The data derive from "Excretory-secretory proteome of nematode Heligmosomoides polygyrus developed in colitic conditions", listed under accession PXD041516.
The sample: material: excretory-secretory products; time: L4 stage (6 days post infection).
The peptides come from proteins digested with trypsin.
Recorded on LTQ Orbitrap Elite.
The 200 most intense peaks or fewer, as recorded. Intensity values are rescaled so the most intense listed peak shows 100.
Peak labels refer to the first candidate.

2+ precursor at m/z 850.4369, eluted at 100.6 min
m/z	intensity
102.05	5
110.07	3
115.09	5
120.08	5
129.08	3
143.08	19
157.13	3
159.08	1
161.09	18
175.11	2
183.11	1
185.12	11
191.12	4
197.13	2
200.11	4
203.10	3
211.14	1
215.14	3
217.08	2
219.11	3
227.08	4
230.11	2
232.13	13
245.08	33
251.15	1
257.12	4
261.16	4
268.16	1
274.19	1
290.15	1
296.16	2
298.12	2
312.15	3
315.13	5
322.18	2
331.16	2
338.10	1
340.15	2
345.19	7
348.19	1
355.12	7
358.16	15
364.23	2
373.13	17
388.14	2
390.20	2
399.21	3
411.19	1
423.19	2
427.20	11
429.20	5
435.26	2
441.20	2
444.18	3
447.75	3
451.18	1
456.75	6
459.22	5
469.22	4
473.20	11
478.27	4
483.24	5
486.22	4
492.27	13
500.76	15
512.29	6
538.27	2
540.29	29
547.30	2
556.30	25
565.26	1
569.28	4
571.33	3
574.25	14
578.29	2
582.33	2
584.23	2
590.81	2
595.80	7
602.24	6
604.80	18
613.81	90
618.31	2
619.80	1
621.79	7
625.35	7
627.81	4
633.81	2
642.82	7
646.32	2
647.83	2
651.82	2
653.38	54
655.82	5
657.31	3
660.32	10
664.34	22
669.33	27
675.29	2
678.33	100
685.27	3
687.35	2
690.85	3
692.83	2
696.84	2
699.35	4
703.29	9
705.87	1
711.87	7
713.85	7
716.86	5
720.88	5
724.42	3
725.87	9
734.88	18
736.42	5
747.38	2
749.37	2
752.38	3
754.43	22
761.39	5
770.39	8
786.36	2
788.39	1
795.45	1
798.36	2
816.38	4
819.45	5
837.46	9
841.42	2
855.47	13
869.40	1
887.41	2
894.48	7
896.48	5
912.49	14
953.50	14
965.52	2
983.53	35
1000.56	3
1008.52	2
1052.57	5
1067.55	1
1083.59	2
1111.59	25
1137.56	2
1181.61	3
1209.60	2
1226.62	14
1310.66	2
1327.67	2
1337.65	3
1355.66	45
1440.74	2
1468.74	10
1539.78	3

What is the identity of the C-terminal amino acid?
A, alanine.

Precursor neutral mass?
The m/z less the proton mass (1.00728), all multiplied by 2, is 1698.859 Da.

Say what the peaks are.
161.09 = y2 +AA, 232.13 = y3 +A, 788.39 = y8, 219.11 = b2 +AF, 290.15 = b3 +A, 540.29 = b5 +HL, 653.38 = b6 +I, 754.43 = b7 +T, 855.47 = b8 +T, 912.49 = b9 +G, 456.75 = b9++, 983.53 = b10 +A, 492.27 = b10++, 1111.59 = b11 +Q, 556.30 = b11++, 1226.62 = b12 +D, 613.81 = b12++, 1355.66 = b13 +E, 678.33 = b13++, 1468.74 = b14 +L, 734.88 = b14++, 1539.78 = b15 +A, 770.39 = b15++, 143.08 = y2-H2O, 837.46 = b8-H2O, 894.48 = b9-H2O, 447.75 = b9-H2O++, 965.52 = b10-H2O, 547.30 = b11-H2O++, 604.80 = b12-H2O++, 1337.65 = b13-H2O, 669.33 = b13-H2O++, 725.87 = b14-H2O++, 761.39 = b15-H2O++, 191.12 = a2, 512.29 = a5, 1083.59 = a11, 1327.67 = a13, 1440.74 = a14, 841.42 = precursor-H2O++, 159.08 = internal TG, 203.10 = internal TT, 217.08 = internal DE-CO, 230.11 = internal TGA, 245.08 = internal DE, 251.15 = internal HL, 257.12 = internal GAQ, 331.16 = internal TTGA, 340.15 = internal DEL-H2O, 355.12 = internal QDE-H2O, 358.16 = internal DEL, 364.23 = internal HLI, 373.13 = internal QDE, 429.20 = internal DELA, 486.22 = internal QDEL, 110.07 = imm. H, 120.08 = imm. F

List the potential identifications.
1) AFAHLITTGAQDELAAA | very high

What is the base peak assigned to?
m/z 678.33 is due to b13++, that is, the first 13 residues (AFAHLITTGAQDE), charge 2+.

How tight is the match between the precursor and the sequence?
The m/z calculates to 850.4361, so the error is +0.9 ppm.